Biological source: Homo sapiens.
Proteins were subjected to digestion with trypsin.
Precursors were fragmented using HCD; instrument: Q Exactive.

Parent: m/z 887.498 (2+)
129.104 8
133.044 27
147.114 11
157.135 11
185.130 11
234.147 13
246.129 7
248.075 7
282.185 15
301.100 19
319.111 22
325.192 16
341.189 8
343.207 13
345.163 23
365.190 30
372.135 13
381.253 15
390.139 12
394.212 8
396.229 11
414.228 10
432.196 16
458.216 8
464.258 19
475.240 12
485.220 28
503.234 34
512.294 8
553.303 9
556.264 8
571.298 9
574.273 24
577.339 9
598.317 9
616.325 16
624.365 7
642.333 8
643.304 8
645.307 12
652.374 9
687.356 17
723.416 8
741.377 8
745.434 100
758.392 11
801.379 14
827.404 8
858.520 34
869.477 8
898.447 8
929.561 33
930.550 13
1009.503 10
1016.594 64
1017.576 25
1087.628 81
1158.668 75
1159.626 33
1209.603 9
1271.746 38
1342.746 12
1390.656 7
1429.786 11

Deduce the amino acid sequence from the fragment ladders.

The precursor appears at m/z 887.498 with charge 2+; its neutral mass is 1772.981 Da.

Stepping through the y ions from the C-terminus, beginning from water plus a proton (19.018):
y1 147.114: +128.096 = K
y2 234.147: +87.033 = S
y3 365.190: +131.043 = M
y4 464.258: +99.068 = V
y5 577.339: +113.081 = L/I
y7 745.434: +168.095 = perhaps A + P (order unknown)
y8 858.520: +113.086 = L/I
y9 929.561: +71.041 = A
y10 1016.594: +87.033 = S
y11 1087.628: +71.034 = A
y12 1158.668: +71.040 = A
y13 1271.746: +113.078 = L/I
Delta mass, final y ion to intact peptide (MH+): 502.24 = a gap of unknown composition

b-ion series, N-terminus onward, starting at 1.007 (a proton):
b2 185.130: +184.123 = perhaps A + L/I (order unknown)
b3 345.163: +160.033 = C(+57.02)
b4 432.196: +87.033 = S
b5 503.234: +71.038 = A
b6 616.325: +113.091 = L/I
b7 687.356: +71.031 = A
b8 758.392: +71.036 = A

Putting the steps together: <184.123>C(cam)SALAASAL<168.095>LVMSK. This is not a full sequence. L = Leu or Ile.

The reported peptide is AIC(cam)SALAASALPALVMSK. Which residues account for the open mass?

- AI: calculated 184.121, observed 184.123
- PA: calculated 168.090, observed 168.095
Calculated mass 1772.953 Da; observed 1772.981 Da.

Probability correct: 0.99
Assigned peaks: 745.434 is y7 | 1087.628 is y11 | 1158.668 is y12 | 1016.594 is y10 | 1271.746 is y13 | 858.520 is y8 | 503.234 is b5 | 929.561 is y9 | 365.190 is y3 | 485.220 is b5-H2O | 133.044 is Imm-C(cam) | 345.163 is b3 | 319.111 is internal C(cam)SA | 301.100 is internal C(cam)SA-H2O | 464.258 is y4 | 687.356 is b7 | 432.196 is b4 | 616.325 is b6 | 381.253 is internal PALV | 282.185 is internal ALP | 234.147 is y2 | 475.240 is a5 | 147.114 is y1 | 157.135 is a2 | 758.392 is b8 | 185.130 is b2 | 577.339 is y5 | 129.104 is y1-H2O | 898.447 is b10-H2O | 512.294 is internal PALVM | 248.075 is internal C(cam)S